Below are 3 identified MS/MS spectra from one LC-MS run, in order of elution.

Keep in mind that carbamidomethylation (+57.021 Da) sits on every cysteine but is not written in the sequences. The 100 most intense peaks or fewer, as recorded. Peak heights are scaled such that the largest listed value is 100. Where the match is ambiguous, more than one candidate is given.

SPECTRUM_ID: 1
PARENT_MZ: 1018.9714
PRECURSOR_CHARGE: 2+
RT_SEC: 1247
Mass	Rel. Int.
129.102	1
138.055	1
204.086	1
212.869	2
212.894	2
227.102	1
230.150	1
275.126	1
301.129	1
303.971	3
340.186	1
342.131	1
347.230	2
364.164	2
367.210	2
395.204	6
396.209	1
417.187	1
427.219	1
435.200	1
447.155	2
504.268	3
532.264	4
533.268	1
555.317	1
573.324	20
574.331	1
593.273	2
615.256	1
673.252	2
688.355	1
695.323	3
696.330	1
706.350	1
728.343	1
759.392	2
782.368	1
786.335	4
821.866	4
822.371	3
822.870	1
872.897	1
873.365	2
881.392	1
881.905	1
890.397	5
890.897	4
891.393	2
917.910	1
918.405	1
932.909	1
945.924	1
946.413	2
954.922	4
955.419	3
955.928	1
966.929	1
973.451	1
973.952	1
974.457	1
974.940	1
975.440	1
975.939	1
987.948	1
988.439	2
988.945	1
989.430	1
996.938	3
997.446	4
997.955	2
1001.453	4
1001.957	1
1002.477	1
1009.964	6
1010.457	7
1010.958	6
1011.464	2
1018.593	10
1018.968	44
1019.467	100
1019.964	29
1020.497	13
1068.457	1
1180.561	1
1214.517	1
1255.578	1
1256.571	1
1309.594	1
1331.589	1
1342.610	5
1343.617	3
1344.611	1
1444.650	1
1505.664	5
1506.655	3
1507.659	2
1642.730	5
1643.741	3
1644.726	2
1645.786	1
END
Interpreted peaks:
364.164	y3
435.200	y4
593.273	y6
706.350	y7
1255.578	y12
1342.610	y13
1505.664	y14
1642.730	y15
821.866	y15++
890.397	y16++
395.204	b4
532.264	b5
695.323	b6
782.368	b7
1180.561	b11
1331.589	b12
1444.650	b13
945.924	b18++
129.102	y1-H2O
688.355	y7-H2O
881.392	y16-H2O++
230.150	a3
367.210	a4
504.268	a5
1009.964	parent-H2O++
1018.968	parent++
396.209	b4 isotope
533.268	b5 isotope
696.330	b6 isotope
822.371	y15++ isotope
822.870	y15++ 2nd isotope
890.897	y16++ isotope
891.393	y16++ 2nd isotope
1010.457	parent-H2O++ isotope
1010.958	parent-H2O++ 2nd isotope
1011.464	parent-H2O++ 3rd isotope
1019.467	parent++ isotope
1019.964	parent++ 2nd isotope
1256.571	y12 isotope
1343.617	y13 isotope
1344.611	y13 2nd isotope
1506.655	y14 isotope
1507.659	y14 2nd isotope
1643.741	y15 isotope
Leading candidate: TGVHHYSGNNIELGTACGK + a sodium ion in place of a proton (+21.982 Da) (site open)
Confidence in the match: 90%
Other possibilities: none in contention
Organism: Homo sapiens
Observed mass: 2035.928 Da

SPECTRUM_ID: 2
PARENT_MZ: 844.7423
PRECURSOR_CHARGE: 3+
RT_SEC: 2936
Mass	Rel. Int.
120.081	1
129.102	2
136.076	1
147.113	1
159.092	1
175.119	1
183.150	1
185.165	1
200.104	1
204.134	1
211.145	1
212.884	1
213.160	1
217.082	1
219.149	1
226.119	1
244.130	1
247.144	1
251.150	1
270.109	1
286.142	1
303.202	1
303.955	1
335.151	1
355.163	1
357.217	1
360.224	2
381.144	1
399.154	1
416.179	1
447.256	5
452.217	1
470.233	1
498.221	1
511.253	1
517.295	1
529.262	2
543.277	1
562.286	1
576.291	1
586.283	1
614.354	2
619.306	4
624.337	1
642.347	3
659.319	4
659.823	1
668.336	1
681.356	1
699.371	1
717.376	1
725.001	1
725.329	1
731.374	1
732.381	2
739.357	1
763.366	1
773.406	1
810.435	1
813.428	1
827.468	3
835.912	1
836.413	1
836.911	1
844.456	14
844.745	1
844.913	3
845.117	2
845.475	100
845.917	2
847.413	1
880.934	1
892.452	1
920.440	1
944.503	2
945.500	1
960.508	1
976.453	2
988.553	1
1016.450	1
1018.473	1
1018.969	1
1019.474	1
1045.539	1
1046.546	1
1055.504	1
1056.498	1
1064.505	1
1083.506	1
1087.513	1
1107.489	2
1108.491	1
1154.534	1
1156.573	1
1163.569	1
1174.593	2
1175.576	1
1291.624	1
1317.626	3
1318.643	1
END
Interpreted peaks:
147.113	y1
920.440	y7
1163.569	y9
1291.624	y11
739.357	y12++
880.934	y15++
1018.473	y17++
725.001	y18+++
247.144	b2
360.224	b3
1055.504	b9
129.102	y1-H2O
452.217	y7-NH3++
219.149	a2
120.081	immonium F
159.092	immonium W
725.329	y18+++ isotope
1018.969	y17++ isotope
1019.474	y17++ 2nd isotope
1056.498	b9 isotope
Leading candidate: FVIHCN[Deamidated]SPVWGADKCEELLEK
Confidence in the match: 85%
Other possibilities: none in contention
Calculated mass: 2531.1825 Da
Bond coverage: 9 of 20
Organism: Homo sapiens
Observed mass: 2531.205 Da
Stretches of unproven order: F1-V2, C5-N6, S7-V9, G11-A12, D13-K14, C15-E20

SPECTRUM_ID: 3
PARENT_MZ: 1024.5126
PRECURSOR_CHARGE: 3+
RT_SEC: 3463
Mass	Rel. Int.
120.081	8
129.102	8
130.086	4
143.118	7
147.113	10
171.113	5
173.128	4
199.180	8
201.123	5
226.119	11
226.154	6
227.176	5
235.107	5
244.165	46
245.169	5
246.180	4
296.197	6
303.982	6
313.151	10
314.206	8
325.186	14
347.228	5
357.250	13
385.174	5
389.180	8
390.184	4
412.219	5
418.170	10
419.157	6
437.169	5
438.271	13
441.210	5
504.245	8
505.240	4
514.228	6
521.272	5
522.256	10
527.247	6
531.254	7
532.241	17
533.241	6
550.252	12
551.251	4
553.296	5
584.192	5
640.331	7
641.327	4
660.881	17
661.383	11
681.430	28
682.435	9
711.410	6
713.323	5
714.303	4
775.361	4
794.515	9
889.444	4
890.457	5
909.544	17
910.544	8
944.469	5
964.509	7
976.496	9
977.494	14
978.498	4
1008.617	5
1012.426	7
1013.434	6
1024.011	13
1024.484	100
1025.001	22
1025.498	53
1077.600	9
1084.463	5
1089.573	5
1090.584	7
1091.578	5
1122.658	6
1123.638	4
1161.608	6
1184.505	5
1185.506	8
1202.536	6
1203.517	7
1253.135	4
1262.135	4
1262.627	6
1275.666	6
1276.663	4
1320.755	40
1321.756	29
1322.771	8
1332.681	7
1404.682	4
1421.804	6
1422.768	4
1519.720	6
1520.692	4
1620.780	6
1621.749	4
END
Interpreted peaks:
147.113	y1
244.165	y2
357.250	y3
681.430	y6
794.515	y7
909.544	y8
1008.617	y9
1122.658	y10
1320.755	y12
660.881	y12++
1421.804	y13
711.410	y13++
235.107	b2
437.169	b4
550.252	b5
775.361	b7
129.102	y1-H2O
130.086	y1-NH3
226.154	y2-H2O
1253.135	y24-NH3++
419.157	b4-H2O
532.241	b5-H2O
522.256	a5
313.151	int. PQS
325.186	int. PQV
412.219	int. PTNV
438.271	int. LPQV
441.210	int. PQSQ
527.247	int. PTNVD
640.331	int. PTNVDL
120.081	immonium F
245.169	y2 isotope
533.241	b5-H2O isotope
551.251	b5 isotope
661.383	y12++ isotope
682.435	y6 isotope
910.544	y8 isotope
1321.756	y12 isotope
Leading candidate: FSN[Deamidated]SIPQSQTGNSETATPTNVDLPQVIPK
Confidence in the match: 98%
Other possibilities: none in contention
Calculated mass: 3070.5095 Da
Bond coverage: 14 of 28
Organism: Homo sapiens
Observed mass: 3070.516 Da
Stretches of unproven order: F1-S2, N3-S4, P6-Q7, S8-A16, P18-T19, P24-V26

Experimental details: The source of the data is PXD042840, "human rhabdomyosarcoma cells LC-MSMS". Sample species: Homo sapiens. The sample: strain: RD cell line; EV-A71 strain H; material: cells; medium: DMEM with 2% FBS; treatment: EV-A71 infection + vehicle (PBS); dose: MOI 0.01; time: 24 h. The peptides result from digestion with trypsin. Fragmentation was carried out by HCD, with Q Exactive HF as the instrument.